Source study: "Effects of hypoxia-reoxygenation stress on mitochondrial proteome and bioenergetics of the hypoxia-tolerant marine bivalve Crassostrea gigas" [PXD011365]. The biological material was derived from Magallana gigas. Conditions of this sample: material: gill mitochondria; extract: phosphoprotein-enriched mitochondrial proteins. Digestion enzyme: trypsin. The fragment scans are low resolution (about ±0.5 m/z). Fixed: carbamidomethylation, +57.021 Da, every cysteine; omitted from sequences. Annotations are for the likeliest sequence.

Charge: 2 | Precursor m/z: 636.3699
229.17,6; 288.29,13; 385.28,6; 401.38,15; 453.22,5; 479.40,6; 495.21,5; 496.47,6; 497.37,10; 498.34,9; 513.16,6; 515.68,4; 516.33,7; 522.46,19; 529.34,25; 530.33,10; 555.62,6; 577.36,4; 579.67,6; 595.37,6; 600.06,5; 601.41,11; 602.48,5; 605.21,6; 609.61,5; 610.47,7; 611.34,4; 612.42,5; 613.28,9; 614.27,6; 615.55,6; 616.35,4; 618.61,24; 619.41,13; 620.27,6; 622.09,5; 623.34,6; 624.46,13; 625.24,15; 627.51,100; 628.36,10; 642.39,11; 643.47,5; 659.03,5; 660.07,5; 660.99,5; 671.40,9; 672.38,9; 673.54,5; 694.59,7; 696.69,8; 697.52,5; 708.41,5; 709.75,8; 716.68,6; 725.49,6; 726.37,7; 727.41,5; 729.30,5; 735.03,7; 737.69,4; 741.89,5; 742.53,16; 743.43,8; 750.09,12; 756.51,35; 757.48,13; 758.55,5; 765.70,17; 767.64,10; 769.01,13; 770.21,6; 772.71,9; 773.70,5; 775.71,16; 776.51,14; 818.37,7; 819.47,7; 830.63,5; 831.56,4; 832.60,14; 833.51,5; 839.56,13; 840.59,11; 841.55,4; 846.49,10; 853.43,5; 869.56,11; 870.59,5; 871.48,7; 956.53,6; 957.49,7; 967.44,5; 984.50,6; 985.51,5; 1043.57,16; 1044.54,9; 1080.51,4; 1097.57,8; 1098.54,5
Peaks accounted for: 288.29 -> y2 +IR, 401.38 -> y3 +I, 529.34 -> y4 +Q, 642.39 -> y5 +L, 756.51 -> y6 +N, 869.56 -> y7 +L, 1043.57 -> y9 +SS, 522.46 -> y9++, 229.17 -> b2 +ID, 516.33 -> b5 +SSL, 743.43 -> b7 +NL, 871.48 -> b8 +Q, 984.50 -> b9 +I, 1097.57 -> b10 +I, 624.46 -> y5-H2O, 613.28 -> b6-NH3, 726.37 -> b7-NH3, 853.43 -> b8-H2O, 967.44 -> b9-NH3, 1080.51 -> b10-NH3, 627.51 -> p-H2O++, 530.33 -> y4 iso1, 643.47 -> y5 iso1, 757.48 -> y6 iso1, 870.59 -> y7 iso1, 1044.54 -> y9 iso1, 1098.54 -> b10 iso1
Peptide candidates:
  IDSSLNLQIIR | 0.99
Modifications: none
Formula: C55H98N16O18
Calculated mass: 1270.7245 Da
Precursor mass error: +0.6 ppm
Share of listed intensity explained: 41%
Backbone bonds with an ion: 8 of 10
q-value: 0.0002
Protein: Small ribosomal subunit protein mS31 (A0A8W8JDX6)
Organism: Magallana gigas